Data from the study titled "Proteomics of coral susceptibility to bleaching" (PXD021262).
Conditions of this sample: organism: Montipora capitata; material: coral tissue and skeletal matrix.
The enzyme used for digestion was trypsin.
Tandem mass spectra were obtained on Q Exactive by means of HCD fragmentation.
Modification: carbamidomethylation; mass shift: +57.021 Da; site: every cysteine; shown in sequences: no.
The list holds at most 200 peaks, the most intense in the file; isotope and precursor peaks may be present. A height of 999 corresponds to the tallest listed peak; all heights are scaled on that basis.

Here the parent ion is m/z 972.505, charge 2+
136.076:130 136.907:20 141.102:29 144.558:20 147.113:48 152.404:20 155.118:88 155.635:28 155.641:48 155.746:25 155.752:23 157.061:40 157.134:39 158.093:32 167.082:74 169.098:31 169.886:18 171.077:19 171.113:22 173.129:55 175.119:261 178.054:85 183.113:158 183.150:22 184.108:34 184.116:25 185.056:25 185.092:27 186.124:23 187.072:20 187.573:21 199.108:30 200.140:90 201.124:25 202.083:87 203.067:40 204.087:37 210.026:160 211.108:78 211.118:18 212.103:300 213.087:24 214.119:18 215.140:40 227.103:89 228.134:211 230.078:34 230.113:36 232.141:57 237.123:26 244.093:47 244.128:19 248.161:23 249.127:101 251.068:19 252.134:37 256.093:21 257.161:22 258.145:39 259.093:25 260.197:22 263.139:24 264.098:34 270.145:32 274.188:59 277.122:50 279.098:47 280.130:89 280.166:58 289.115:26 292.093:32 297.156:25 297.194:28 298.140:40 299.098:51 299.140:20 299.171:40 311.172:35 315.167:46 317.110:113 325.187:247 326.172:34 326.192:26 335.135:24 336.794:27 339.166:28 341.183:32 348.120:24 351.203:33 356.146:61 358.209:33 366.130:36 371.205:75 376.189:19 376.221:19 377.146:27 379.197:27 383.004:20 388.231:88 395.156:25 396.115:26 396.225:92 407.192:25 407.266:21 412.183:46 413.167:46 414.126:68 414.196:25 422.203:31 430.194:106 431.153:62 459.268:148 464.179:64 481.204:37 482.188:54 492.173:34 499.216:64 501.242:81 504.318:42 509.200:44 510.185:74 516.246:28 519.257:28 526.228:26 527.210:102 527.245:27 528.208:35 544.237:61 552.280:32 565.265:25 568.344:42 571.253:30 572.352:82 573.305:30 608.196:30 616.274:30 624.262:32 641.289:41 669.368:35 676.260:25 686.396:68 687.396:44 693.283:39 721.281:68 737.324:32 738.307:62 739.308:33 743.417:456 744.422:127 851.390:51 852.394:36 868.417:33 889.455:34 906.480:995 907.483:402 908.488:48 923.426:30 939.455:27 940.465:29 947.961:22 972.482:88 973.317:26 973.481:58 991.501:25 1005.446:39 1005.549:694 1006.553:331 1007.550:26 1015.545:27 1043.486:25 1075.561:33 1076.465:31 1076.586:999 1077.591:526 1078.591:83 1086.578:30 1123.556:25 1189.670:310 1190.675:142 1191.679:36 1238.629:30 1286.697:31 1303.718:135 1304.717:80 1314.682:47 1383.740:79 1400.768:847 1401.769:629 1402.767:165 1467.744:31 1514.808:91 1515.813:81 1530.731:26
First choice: LNSDNPNLAVYGNLANVR
Estimated confidence: 99%
PTMs: none; Molecular formula: C83H134N26O28; Theoretical neutral mass: 1942.9861 Da; Share of listed intensity explained: 71%; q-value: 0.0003; Precursor neutral mass: 1942.995 Da
Matched peaks: 175.119 y(1) | 274.188 y(2) | 388.231 y(3) | 459.268 y(4) | 572.352 y(5) | 686.396 y(6) | 743.417 y(7) | 906.480 y(8) | 1005.549 y(9) | 1076.586 y(10) | 1189.670 y(11) | 1303.718 y(12) | 1400.768 y(13) | 1514.808 y(14) | 228.134 b(2) | 315.167 b(3) | 430.194 b(4) | 544.237 b(5) | 641.289 b(6) | 868.417 b(8) | 939.455 b(9) | 158.093 y(1)-NH3 | 257.161 y(2)-NH3 | 371.205 y(3)-NH3 | 669.368 y(6)-NH3 | 889.455 y(8)-NH3 | 1286.697 y(12)-NH3 | 1383.740 y(13)-NH3 | 211.108 b(2)-NH3 | 297.156 b(3)-H2O | 298.140 b(3)-NH3 | 412.183 b(4)-H2O | 413.167 b(4)-NH3 | 526.228 b(5)-H2O | 527.210 b(5)-NH3 | 624.262 b(6)-NH3 | 737.324 b(7)-H2O | 738.307 b(7)-NH3 | 851.390 b(8)-NH3 | 200.140 a(2) | 171.113 internal AV | 184.108 internal NP-CO | 185.056 internal SD-H2O | 186.124 internal NV-CO | 202.083 internal NS | 203.067 internal SD | 212.103 internal NP | 214.119 internal NV | 230.078 internal DN | 263.139 internal VY | 299.098 internal NSD-H2O | 299.171 internal NLA | 317.110 internal NSD | 325.187 internal PNL | 335.135 internal YGN | 396.225 internal PNLA | 431.153 internal NSDN | 136.076 imm Y | 326.192 internal PNL M+1 | 687.396 y(6) M+1 | 739.308 b(7)-NH3 M+1 | 744.422 y(7) M+1 | 852.394 b(8)-NH3 M+1 | 907.483 y(8) M+1 | 908.488 y(8) M+2 | 940.465 b(9) M+1 | 1006.553 y(9) M+1 | 1007.550 y(9) M+2 | 1077.591 y(10) M+1 | 1078.591 y(10) M+2 | 1190.675 y(11) M+1 | 1191.679 y(11) M+2 | 1304.717 y(12) M+1 | 1401.769 y(13) M+1 | 1402.767 y(13) M+2 | 1515.813 y(14) M+1